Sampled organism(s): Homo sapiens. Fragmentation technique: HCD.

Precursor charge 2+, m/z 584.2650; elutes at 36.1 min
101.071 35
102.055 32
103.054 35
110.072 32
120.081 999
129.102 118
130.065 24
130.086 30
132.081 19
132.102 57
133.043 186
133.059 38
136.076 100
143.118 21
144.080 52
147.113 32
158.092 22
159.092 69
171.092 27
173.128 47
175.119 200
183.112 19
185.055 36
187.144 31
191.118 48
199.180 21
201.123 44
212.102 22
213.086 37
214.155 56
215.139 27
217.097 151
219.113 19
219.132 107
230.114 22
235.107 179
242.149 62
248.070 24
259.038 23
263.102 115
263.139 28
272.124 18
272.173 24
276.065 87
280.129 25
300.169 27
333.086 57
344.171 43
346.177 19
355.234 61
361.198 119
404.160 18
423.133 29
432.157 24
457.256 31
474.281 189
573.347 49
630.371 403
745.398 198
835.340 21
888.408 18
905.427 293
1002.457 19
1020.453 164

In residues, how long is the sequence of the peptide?
It contains 9 residues.

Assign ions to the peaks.
175.119 [y1 +R], 361.198 [y2 +W], 474.281 [y3 +L], 573.347 [y4 +V], 630.371 [y5 +G], 745.398 [y6 +D], 905.427 [y7 +C(cam)], 1020.453 [y8 +D], 263.102 [b2 +FD], 423.133 [b3 +C(cam)], 158.092 [y1-NH3], 344.171 [y2-NH3], 457.256 [y3-NH3], 888.408 [y7-NH3], 235.107 [a2], 248.070 [int DC(cam)-CO], 272.124 [int DGV], 272.173 [int LW-CO], 276.065 [int DC(cam)], 300.169 [int LW], 333.086 [int C(cam)DG], 432.157 [int C(cam)DGV], 120.081 [imm F], 133.043 [imm C(cam)], 159.092 [imm W]

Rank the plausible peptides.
{"FDC(cam)DGVLWR": 0.99}